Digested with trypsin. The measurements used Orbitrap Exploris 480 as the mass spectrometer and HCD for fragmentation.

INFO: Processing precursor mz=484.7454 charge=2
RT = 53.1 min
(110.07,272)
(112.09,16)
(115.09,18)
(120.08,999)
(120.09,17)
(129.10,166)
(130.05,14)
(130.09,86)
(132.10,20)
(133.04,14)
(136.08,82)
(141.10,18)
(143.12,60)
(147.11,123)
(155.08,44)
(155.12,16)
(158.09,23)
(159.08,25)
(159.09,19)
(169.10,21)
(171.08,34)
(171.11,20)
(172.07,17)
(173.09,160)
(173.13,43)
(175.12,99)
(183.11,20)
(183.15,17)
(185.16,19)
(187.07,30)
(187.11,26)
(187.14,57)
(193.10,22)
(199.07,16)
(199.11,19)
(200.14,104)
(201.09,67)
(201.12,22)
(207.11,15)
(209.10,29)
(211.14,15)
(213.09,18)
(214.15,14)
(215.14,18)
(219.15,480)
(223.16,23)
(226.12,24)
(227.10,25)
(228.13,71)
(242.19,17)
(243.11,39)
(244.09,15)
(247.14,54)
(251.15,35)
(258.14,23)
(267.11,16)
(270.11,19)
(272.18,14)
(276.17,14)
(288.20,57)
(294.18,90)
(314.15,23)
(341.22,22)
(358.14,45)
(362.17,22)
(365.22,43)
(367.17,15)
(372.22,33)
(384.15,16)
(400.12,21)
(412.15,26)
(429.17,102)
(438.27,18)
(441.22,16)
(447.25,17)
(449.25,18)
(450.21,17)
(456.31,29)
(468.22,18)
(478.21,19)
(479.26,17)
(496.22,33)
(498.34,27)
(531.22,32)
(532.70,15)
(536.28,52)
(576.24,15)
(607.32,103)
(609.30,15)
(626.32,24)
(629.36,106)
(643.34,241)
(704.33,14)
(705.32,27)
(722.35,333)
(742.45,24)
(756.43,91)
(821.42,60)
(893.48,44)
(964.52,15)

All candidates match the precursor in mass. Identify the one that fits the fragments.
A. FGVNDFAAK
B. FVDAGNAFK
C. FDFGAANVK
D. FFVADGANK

Option B. Matched b and y ion counts: 2 for A, 10 for B, 2 for C and 2 for D.

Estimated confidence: 0.99
Peak assignments:
147.11  y(1) +K
294.18  y(2) +F
365.22  y(3) +A
479.26  y(4) +N
536.28  y(5) +G
607.32  y(6) +A
722.35  y(7) +D
821.42  y(8) +V
247.14  b(2) +FV
362.17  b(3) +D
129.10  y(1)-H2O
130.09  y(1)-NH3
276.17  y(2)-H2O
704.33  y(7)-H2O
705.32  y(7)-NH3
219.15  a(2)
159.08  DA-CO internal
172.07  GN internal
187.07  DA internal
243.11  AGN internal
244.09  DAG internal
314.15  AGNA internal
358.14  DAGN internal
120.08  Imm-F